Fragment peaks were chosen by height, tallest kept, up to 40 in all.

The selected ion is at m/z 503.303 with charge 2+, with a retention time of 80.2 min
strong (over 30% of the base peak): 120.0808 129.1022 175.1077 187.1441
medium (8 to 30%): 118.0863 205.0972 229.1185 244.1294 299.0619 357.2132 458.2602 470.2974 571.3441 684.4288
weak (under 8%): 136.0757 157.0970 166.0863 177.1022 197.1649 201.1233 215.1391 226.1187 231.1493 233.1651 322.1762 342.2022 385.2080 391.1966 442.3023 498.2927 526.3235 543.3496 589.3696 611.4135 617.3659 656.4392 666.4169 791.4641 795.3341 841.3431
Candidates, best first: {"TLKDLLFGV": 0.99}
Mods: none
Share of listed intensity explained: 71%
Cleavages seen: 6 of 8
Protein match: Sterol regulatory element-binding protein cleavage-activating protein (SCAP, Q12770)
Location: 208-216
Organism: Homo sapiens
Observed mass: 1004.591 Da
Order taken from the database: T1-L2, K3-D4
Ion assignments: y1 = 118.09, imm(F) = 120.08, y2-H2O = 157.10, y2 = 175.11, FG-CO internal = 177.10, a2 = 187.14, DL-CO internal = 201.12, FG internal = 205.10, b2 = 215.14, DL internal = 229.12, KD internal = 244.13, y3 = 322.18, DLL internal = 342.20, LKD internal = 357.21, b4 = 458.26, LKDL internal = 470.30, a5 = 543.35, b5 = 571.34, b6-H2O = 666.42, b6 = 684.43, y7 = 791.46

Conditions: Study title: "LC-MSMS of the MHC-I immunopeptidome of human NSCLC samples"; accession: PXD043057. Source organism: Homo sapiens. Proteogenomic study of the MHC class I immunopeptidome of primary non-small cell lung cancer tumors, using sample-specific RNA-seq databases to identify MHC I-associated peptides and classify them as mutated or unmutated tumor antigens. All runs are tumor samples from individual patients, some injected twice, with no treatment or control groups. Recorded for this sample: material: lung tumor tissue; clinical group: non-small cell lung carcinoma; extract: MHC class I immunoprecipitation (W6/32), eluted peptides. Take into account that no protease digestion was applied to these peptides. Instrument = orbitrap.